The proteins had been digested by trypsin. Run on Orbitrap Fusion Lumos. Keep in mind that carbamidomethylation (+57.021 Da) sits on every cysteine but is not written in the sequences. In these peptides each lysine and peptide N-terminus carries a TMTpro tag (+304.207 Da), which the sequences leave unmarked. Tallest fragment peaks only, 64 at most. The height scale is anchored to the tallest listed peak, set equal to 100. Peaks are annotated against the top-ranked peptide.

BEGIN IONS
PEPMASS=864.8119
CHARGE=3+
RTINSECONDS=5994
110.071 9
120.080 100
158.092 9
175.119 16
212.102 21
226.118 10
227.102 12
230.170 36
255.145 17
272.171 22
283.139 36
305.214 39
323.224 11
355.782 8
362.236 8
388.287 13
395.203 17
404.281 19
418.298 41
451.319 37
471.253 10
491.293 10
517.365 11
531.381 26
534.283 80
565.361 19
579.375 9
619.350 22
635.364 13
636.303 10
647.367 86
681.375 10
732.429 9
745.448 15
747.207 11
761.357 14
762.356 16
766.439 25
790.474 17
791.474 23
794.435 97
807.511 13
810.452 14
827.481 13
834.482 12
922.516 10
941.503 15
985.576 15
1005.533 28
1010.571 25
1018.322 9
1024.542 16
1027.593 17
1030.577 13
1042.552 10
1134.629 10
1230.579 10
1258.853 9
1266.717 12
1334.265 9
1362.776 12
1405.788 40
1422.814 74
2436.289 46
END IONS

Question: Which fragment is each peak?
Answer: 120.08 = immonium F, 158.09 = y1-NH3+, 175.12 = y1+, 212.10 = PN internal, 226.12 = QP internal, 255.15 = y2-NH3+, 272.17 = y2+, 283.14 = PNA internal, 305.21 = tag ion, 362.24 = b1+, 534.28 = b3+, 647.37 = b4+, 766.44 = a5+, 794.44 = b5+, 810.45 = y7-NH3+, 827.48 = y7+, 941.50 = b6+, 1010.57 = y9-NH3+, 1024.54 = b7-H2O+, 1027.59 = y9+, 1042.55 = b7+, 1405.79 = y13-NH3+, 1422.81 = y13+

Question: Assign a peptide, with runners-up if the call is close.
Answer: GGDLFFTQPNALTVTAQVRPR
How sure: 0.99